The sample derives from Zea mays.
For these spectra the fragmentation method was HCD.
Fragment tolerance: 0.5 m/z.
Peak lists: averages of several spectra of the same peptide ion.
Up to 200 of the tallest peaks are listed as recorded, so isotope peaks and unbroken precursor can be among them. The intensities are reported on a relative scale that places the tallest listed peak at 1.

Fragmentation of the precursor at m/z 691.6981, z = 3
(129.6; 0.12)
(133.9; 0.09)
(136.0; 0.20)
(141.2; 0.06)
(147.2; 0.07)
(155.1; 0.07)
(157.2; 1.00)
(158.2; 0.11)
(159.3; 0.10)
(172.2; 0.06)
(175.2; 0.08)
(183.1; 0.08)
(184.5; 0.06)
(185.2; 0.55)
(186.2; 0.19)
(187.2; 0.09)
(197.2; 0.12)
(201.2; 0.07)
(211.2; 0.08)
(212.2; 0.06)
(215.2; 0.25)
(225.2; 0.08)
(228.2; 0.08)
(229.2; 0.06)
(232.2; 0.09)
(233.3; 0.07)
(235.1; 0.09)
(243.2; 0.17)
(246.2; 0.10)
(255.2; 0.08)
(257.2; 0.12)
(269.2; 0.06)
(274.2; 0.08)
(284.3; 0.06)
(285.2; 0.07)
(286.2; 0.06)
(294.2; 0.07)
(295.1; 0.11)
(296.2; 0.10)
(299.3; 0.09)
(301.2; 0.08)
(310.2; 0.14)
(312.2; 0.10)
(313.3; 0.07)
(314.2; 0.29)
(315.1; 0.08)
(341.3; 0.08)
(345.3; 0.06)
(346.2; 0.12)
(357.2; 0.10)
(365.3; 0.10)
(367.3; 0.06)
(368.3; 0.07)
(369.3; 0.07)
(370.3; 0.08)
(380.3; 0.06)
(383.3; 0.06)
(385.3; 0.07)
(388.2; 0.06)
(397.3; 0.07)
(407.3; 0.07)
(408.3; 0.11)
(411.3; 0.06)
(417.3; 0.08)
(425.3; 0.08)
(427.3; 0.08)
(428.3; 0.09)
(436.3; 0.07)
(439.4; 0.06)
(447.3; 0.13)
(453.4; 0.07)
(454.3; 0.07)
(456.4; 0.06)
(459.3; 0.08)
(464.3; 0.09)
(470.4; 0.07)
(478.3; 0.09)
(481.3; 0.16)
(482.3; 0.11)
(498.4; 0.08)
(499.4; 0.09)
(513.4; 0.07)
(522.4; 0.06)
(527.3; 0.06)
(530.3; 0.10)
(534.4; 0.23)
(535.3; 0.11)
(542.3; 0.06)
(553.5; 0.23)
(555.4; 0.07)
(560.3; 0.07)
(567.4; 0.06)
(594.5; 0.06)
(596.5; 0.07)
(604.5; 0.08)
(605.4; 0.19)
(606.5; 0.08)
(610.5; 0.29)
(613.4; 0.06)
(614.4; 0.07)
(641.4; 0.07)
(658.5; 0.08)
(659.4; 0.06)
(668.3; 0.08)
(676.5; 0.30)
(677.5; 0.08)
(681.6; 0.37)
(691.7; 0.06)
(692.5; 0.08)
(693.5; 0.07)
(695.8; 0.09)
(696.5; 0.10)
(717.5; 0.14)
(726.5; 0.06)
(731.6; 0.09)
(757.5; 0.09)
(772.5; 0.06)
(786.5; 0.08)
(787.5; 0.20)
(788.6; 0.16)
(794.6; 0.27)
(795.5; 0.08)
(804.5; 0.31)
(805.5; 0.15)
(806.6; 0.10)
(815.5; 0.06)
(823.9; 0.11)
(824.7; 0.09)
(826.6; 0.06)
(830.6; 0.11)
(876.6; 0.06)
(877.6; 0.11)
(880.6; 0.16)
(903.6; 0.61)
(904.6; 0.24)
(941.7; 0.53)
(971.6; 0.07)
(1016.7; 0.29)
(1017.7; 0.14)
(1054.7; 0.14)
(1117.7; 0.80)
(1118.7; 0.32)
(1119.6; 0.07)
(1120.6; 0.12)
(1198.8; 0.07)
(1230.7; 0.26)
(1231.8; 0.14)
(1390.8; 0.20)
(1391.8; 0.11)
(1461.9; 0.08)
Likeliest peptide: ALELANAC[Carbamidomethyl]ITIVQAASHYK 99%
Modified residues: carbamidomethylation on C8 | Formula: C91H149N25O28S | Theoretical neutral mass: 2072.0725 Da | Explained intensity: 41% | Order not fixed by the main ion series: A1-L2
Peak annotations: 157.2 a2, 1117.7 y10, 903.6 y8, 185.2 b2, 1118.7 y10 13C, 804.5 y7, 676.5 y6, 314.2 b3, 1016.7 y9, 1230.7 y11, 904.6 y8 13C, 534.4 y4, 136.0 immonium Y, 1390.8 y12, 605.4 y5, 880.6 y16++, 805.5 y7 13C, 310.2 y2, 1017.7 y9 13C, 1231.8 y11 13C, 447.3 y3, 535.3 y4 13C, 1391.8 y12 13C, 823.9 y15++, 731.6 y13++, 427.3 b4, 1461.9 y13, 498.4 b5, 677.5 y6 13C, 606.5 y5 13C, 786.5 y7-H2O, 147.2 y1, 594.5 b6-H2O